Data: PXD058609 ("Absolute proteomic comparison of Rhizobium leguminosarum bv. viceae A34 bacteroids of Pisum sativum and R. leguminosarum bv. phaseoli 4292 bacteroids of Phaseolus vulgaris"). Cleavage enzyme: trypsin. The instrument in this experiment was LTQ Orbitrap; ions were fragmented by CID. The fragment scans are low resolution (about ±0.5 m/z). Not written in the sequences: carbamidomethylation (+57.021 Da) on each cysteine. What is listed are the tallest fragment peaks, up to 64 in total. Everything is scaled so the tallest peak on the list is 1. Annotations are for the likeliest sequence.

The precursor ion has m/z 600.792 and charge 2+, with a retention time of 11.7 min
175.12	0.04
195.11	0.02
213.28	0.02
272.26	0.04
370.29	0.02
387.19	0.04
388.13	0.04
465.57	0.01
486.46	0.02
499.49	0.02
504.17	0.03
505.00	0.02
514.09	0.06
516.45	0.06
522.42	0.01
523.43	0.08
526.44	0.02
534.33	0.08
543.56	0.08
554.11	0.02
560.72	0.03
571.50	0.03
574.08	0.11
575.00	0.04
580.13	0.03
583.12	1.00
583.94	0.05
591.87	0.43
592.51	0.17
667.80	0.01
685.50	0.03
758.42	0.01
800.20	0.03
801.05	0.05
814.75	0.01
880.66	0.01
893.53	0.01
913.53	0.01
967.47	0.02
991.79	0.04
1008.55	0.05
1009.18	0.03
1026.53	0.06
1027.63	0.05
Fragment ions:
175.12 y1 +R
685.50 y5
543.56 y8^2 +RDE
272.26 b2 +DR
387.19 b3 +D
1026.53 b8
370.29 b3-17
1008.55 b8-18
591.87 p-18^2
Top candidate: DRDEQRPER
Confidence: almost certain, 98%
Alternative assignments: -
PTMs: none; Matched intensity: 26%; Backbone bonds with an ion: 5 of 8; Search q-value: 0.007; From protein: 30S ribosomal protein S1 (rpsA, A0A7G6RH38); Location: 497-505; Taxon: Rhizobium leguminosarum; Observed mass: 1199.569 Da